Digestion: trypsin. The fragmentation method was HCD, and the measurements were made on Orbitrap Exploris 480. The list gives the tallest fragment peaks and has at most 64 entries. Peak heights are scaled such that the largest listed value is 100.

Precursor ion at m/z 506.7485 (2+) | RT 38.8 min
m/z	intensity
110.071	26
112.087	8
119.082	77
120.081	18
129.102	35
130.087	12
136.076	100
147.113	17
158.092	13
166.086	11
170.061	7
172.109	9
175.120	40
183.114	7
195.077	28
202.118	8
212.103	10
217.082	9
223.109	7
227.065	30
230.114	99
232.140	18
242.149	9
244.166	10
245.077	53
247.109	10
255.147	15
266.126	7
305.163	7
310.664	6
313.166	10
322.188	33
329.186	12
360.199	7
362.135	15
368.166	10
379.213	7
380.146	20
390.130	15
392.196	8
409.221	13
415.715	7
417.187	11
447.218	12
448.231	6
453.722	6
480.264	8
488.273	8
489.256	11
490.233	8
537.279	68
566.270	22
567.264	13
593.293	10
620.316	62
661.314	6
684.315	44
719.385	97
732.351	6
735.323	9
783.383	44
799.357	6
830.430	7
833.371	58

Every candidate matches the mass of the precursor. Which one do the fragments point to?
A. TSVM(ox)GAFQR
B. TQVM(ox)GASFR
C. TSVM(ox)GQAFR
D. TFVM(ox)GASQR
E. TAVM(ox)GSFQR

Candidate B.

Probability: 99%
Fragment ions: [(112.087, "imm R-NH3"), (120.081, "imm F"), (158.092, "y1-NH3"), (175.120, "y1"), (202.118, "a2"), (212.103, "b2-H2O"), (230.114, "b2"), (305.163, "y2-NH3"), (322.188, "y2"), (329.186, "b3"), (360.199, "y7-CH4SO++"), (392.196, "y7++"), (409.221, "y3"), (447.218, "y8-H2O++"), (537.279, "y5"), (620.316, "y6-CH4SO"), (684.315, "y6"), (719.385, "y7-CH4SO"), (783.383, "y7")]